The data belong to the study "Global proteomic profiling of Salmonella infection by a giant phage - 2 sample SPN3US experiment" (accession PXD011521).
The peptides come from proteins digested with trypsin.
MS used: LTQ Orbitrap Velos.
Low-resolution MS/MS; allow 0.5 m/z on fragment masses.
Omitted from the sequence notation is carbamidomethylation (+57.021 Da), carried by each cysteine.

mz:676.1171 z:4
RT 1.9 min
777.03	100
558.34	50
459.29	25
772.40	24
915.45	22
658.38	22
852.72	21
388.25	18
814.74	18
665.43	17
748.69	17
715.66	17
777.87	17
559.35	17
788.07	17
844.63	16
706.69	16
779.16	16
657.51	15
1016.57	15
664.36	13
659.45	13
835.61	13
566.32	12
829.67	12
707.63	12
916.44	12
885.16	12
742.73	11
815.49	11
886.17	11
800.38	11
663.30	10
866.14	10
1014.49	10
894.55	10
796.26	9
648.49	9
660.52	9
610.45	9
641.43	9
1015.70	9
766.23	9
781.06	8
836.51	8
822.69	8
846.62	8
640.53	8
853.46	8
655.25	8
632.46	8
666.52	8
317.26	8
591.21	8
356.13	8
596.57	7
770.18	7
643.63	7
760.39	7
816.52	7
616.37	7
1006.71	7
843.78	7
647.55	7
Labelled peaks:
317.26  y3
388.25  y4
459.29  y5
558.34  y6
800.38  y8
915.45  y9
1014.49  y10
777.03  y21+++
788.07  b13++
844.63  b14++
356.13  b3-H2O
566.32  b5-H2O
665.43  b6-H2O
835.61  b14-H2O++
706.69  b12++ or y19+++
559.35  y6 isotope
666.52  b6-H2O isotope
916.44  y9 isotope
Call: EMLPIVDKPM(ox)IQYIVDEIVAAGIK [95%]
PTMs: oxidation on M10 | Calculated mass: 2700.4482 Da | Precursor error: -3.3 ppm | Explained intensity: 43% | Bond coverage: 9 of 23 | Order not shown by the fragments: E1-L3, P4-Y13, E17-I18, G22-K24